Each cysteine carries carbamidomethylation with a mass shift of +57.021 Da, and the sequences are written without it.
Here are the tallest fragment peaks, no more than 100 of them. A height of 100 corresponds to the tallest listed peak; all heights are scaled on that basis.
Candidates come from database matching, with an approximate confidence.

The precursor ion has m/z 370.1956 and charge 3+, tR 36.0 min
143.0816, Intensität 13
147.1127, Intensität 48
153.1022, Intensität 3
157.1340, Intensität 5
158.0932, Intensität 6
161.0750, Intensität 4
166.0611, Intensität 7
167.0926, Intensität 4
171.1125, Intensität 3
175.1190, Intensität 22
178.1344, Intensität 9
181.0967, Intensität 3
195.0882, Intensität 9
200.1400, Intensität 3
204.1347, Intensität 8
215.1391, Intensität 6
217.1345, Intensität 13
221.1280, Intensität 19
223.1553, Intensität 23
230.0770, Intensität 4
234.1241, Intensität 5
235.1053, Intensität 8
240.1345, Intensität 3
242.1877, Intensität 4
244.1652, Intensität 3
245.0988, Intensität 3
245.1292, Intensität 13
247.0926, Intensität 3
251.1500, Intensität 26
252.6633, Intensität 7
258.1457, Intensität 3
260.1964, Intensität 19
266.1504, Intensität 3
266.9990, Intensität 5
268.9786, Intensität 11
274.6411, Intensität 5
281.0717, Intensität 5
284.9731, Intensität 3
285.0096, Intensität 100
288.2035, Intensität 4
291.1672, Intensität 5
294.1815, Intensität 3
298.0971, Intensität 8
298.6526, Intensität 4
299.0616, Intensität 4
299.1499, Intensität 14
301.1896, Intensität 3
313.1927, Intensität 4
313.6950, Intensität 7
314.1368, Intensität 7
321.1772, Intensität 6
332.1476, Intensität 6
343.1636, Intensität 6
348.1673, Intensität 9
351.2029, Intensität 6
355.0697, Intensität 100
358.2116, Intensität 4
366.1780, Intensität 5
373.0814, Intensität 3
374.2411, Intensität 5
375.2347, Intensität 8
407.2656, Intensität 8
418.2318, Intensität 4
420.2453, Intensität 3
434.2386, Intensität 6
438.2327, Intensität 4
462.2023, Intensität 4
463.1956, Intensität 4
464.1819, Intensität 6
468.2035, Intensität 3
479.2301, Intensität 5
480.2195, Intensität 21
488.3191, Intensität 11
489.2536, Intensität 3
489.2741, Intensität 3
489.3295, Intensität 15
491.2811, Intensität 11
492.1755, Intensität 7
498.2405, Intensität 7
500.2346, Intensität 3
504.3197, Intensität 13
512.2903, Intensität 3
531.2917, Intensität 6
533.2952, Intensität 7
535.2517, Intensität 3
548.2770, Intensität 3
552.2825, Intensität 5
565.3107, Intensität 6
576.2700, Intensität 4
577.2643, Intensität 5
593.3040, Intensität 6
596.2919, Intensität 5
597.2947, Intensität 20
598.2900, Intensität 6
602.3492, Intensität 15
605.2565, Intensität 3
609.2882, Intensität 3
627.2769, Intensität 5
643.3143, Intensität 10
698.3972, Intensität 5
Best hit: LCHGHPFLK
Conf.: 0.90
Elemental formula: C51H77N15O11S
Calculated monoisotopic mass: 1107.5648 Da
Precursor error: +0.2 ppm
Share of listed intensity explained: 14%
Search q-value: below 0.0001
From protein: Acetyl-coenzyme A thioesterase (Acot12, Q99NB7)
Species: Rattus norvegicus
Order not shown by the fragments: none
Labelled peaks: 147.1127 -> y1 | 204.1347 -> y3²⁺ | 242.1877 -> y2-H2O | 252.6633 -> y4²⁺ | 260.1964 -> y2 | 407.2656 -> y3 | 418.2318 -> y7²⁺ | 468.2035 -> b4 | 498.2405 -> y8²⁺ | 504.3197 -> y4 | 577.2643 -> a5 | 605.2565 -> b5 | 698.3972 -> y6

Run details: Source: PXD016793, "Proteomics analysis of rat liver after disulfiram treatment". Species: Rattus norvegicus. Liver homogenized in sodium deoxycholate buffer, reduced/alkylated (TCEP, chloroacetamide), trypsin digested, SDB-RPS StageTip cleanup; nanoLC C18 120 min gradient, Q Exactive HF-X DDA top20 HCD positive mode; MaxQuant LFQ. The sample: strain: Sprague-Dawley; material: liver; treatment: disulfiram; dose: 100 mg/kg body weight; medium: standard diet; time: 12 weeks. For digestion, trypsin was used. The technique used to fragment the peptides was HCD.